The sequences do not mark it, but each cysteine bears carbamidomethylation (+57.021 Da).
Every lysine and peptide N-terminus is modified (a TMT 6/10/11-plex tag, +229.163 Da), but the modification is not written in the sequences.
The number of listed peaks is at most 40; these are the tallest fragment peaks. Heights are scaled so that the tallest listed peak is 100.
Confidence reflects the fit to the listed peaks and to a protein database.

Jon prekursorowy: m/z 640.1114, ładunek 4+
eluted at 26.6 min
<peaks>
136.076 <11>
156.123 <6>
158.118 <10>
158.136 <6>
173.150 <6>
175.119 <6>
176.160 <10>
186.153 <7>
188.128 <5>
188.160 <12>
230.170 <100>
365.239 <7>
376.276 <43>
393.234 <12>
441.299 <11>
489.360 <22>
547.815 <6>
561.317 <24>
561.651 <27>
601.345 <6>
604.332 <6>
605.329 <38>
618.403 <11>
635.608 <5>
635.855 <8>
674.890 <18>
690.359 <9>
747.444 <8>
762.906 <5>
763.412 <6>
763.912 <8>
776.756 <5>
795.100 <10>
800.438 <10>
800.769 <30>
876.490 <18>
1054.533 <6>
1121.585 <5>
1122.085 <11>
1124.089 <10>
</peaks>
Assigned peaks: imm. Y at 136.076 | cleaved tag at 230.170 | a_1 at 365.239 | y_1 at 376.276 | b_1 at 393.234 | y_2 at 489.360 | b_5^2 at 547.815 | b_8^3 at 561.317 | b_8^3 M+1 at 561.651 | b_9^3 at 604.332 | b_6^2 at 605.329 | y_3 at 618.403 | precursor-H2O^4 at 635.608 | precursor-NH3^4 at 635.855 | y_7^2 at 674.890 | b_11^3 at 690.359 | y_4 at 747.444 | y_5 at 876.490
Call: YSQKEDKDEEEIK
Estimated confidence: likely
Alternative assignments: none
Measured neutral mass: 2556.416 Da

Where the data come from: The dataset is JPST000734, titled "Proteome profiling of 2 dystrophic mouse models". Species: Mus musculus. Experimental condition: strain: C57BL/6 background; material: tibialis anterior muscle; health: mixed: healthy and Duchenne muscular dystrophy models; time: 16 weeks of age; multiplexed genotypes: wild type, mdx, mdx52 (3 mice each); fraction: IEF fraction 66. Proteins were subjected to digestion with trypsin. Instrument = Q Exactive; fragmentation = HCD.